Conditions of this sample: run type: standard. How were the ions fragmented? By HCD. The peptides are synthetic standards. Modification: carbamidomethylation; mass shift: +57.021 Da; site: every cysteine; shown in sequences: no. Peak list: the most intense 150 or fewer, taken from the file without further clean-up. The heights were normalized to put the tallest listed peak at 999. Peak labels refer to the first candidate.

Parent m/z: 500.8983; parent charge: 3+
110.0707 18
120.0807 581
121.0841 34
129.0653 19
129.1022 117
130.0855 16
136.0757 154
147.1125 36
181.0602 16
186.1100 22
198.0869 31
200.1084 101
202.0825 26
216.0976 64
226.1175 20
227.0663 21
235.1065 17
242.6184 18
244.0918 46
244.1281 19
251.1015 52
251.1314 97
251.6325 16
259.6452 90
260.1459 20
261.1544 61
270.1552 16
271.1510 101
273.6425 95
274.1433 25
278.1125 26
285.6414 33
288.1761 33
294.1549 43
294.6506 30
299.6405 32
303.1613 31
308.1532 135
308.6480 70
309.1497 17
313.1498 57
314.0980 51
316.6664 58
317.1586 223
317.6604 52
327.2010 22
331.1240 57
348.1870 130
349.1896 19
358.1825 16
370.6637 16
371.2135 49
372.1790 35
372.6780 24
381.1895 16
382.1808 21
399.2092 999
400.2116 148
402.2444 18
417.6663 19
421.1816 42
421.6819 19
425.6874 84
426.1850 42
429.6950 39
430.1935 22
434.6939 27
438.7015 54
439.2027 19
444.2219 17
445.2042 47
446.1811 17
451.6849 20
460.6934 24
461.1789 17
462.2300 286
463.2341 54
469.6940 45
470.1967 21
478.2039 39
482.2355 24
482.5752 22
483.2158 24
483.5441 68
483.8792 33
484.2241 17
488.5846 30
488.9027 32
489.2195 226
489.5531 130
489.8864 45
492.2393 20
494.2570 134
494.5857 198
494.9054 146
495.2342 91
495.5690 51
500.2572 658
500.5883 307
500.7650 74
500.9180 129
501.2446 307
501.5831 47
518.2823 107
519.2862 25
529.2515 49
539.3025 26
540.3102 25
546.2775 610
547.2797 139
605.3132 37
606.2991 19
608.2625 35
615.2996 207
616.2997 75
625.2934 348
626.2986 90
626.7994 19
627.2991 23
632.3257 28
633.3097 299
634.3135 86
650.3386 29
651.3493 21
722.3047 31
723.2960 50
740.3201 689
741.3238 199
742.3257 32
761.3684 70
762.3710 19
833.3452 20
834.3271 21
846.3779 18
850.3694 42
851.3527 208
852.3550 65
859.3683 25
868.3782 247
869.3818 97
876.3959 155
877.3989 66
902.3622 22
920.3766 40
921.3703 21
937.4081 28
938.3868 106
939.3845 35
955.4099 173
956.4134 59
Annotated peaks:
mz,ion
147.1125,y1
261.1544,y2
348.1870,y3
462.2300,y4
625.2934,y5
313.1498,y5²⁺
740.3201,y6
370.6637,y6²⁺
868.3782,y7
434.6939,y7²⁺
955.4099,y8
478.2039,y8²⁺
271.1510,b2
399.2092,b3
200.1084,b3²⁺
546.2775,b4
273.6425,b4²⁺
633.3097,b5
317.1586,b5²⁺
761.3684,b6
381.1895,b6²⁺
876.3959,b7
438.7015,b7²⁺
129.1022,y1-H2O
130.0855,y1-NH3
244.1281,y2-NH3
444.2219,y4-H2O
445.2042,y4-NH3
608.2625,y5-NH3
722.3047,y6-H2O
723.2960,y6-NH3
850.3694,y7-H2O
851.3527,y7-NH3
425.6874,y7-H2O²⁺
937.4081,y8-H2O
938.3868,y8-NH3
469.6940,y8-NH3²⁺
382.1808,b3-NH3
529.2515,b4-NH3
615.2996,b5-H2O
308.1532,b5-H2O²⁺
308.6480,b5-NH3²⁺
372.1790,b6-H2O²⁺
859.3683,b7-NH3
429.6950,b7-H2O²⁺
371.2135,a3
518.2823,a4
605.3132,a5
198.0869,int SQ-H2O
202.0825,int NS
216.0976,int SQ
235.1065,int FS
244.0918,int QD
278.1125,int YN
331.1240,int SQD
120.0807,imm. F
136.0757,imm. Y
121.0841,imm. F+i
274.1433,b4²⁺+i
309.1497,b5-NH3²⁺+i
317.6604,b5²⁺+i
349.1896,y3+i
372.6780,b6-H2O²⁺+i
400.2116,b3+i
426.1850,y7-H2O²⁺+i
430.1935,b7-H2O²⁺+i
439.2027,b7²⁺+i
463.2341,y4+i
470.1967,y8-NH3²⁺+i
519.2862,a4+i
547.2797,b4+i
616.2997,b5-H2O+i
626.2986,y5+i
627.2991,y5+2i
634.3135,b5+i
741.3238,y6+i
742.3257,y6+2i
762.3710,b6+i
852.3550,y7-NH3+i
869.3818,y7+i
877.3989,b7+i
939.3845,y8-NH3+i
956.4134,y8+i
Peptide: RNQFSQDYNSNK (very high, 99%)
PTMs: none
Theoretical neutral mass: 1499.6753 Da
Intensity explained: 69%
Neutral mass: 1499.673 Da
Residues whose order the peaks leave open: R1-N2